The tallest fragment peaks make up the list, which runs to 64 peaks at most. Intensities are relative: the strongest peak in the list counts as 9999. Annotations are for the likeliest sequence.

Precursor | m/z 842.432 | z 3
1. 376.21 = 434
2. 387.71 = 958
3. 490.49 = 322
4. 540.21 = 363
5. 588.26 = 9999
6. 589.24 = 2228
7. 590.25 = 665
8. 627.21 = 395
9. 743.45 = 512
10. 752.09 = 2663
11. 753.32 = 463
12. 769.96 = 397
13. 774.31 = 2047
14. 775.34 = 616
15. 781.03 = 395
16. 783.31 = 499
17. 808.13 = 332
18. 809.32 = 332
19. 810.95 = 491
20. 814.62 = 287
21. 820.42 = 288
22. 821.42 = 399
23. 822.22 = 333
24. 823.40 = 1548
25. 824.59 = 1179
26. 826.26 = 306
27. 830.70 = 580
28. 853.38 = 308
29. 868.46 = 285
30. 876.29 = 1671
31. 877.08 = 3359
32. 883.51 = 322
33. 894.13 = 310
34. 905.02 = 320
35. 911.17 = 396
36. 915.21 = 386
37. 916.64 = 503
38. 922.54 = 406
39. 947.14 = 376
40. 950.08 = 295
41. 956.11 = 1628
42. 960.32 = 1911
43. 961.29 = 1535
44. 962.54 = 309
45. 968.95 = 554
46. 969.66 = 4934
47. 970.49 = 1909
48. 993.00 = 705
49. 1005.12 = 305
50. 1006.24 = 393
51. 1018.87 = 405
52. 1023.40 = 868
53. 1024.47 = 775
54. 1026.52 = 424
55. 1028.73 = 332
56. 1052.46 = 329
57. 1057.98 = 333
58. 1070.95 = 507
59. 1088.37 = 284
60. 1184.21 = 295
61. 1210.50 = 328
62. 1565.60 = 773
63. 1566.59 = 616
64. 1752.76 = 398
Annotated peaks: 376.21 (y1), 387.71 (y4++), 540.21 (b5), 588.26 (y3), 589.24 (y3 M+1), 627.21 (b6), 752.09 (y10++), 774.31 (y4), 775.34 (y4 M+1), 783.31 (b15++), 823.40 (b8), 876.29 (b16++), 950.08 (y14++), 960.32 (y5), 969.66 (b17++), 1023.40 (b10), 1088.37 (y6), 1565.60 (b15), 1566.59 (b15 M+1)
Suggested sequence: NTPVQSPVSLGEDLQWWPDK(+229.16)
P(correct): 0.99
Competing matches: none
Mods: a TMT 6/10/11-plex tag on K20 | Molecular formula: C112[13C]4H174N27[15N]O35 | Matched intensity: 56% | Backbone bonds with an ion: 9 of 19 | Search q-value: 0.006 | From protein: E3 ubiquitin-protein ligase UBR5 (UBR5, O95071) | Protein's organism: Homo sapiens | Precursor neutral mass: 2524.274 Da | Order not shown by the fragments: N1-Q5, P7-V8, S9-L10, G11-L14, P18-D19

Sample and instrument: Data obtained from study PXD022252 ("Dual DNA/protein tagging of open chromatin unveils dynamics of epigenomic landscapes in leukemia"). This sample is of Homo sapiens origin. Sample conditions: material: nuclear lysate; extract: streptavidin enrichment of biotin-tagged chromatin proteins. Proteins were cut into peptides with trypsin. The peptide ions were fragmented by CID; the mass spectrometer was LTQ Orbitrap. Low-resolution MS/MS; allow 0.5 m/z on fragment masses.